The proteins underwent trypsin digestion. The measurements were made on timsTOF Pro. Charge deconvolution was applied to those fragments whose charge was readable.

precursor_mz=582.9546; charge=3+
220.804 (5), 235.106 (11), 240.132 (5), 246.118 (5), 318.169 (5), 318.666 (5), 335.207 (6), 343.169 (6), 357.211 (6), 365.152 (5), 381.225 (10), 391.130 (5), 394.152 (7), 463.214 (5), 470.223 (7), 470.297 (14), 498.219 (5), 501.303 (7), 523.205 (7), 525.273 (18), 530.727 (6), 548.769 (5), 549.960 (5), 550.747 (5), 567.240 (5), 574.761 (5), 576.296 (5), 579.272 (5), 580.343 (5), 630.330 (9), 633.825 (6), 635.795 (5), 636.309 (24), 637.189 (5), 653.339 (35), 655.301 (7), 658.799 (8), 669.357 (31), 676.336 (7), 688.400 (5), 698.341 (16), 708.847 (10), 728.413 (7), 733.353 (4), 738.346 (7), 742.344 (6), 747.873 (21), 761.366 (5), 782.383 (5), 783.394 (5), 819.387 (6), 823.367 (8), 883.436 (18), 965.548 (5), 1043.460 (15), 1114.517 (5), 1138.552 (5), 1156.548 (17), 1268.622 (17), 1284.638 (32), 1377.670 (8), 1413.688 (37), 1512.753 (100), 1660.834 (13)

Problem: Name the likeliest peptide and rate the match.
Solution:
* SFVEKLC[Carbamidomethyl]TEQGSHPK, 99%

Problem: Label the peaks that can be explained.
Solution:
m/z 235.106: b2
m/z 318.169: y6-H2O++
m/z 381.225: y3
m/z 391.130: internal C[Carbamidomethyl]TE
m/z 463.214: b4
m/z 470.297: internal VEKL
m/z 525.273: y5
m/z 633.825: y11-H2O++
m/z 636.309: y6-NH3
m/z 653.339: y6
m/z 698.341: y12-H2O++
m/z 747.873: y13-H2O++
m/z 782.383: y7
m/z 883.436: y8
m/z 1043.460: y9
m/z 1156.548: y10
m/z 1284.638: y11
m/z 1413.688: y12
m/z 1512.753: y13

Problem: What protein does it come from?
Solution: Myosin-11 (MYH11, P35749), residues 548 to 562.

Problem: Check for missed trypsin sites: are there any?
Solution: Cleavage was missed after K5, for a total of 1.

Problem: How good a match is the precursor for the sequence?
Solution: The theoretical m/z is 582.9542, which gives an error of +0.7 ppm.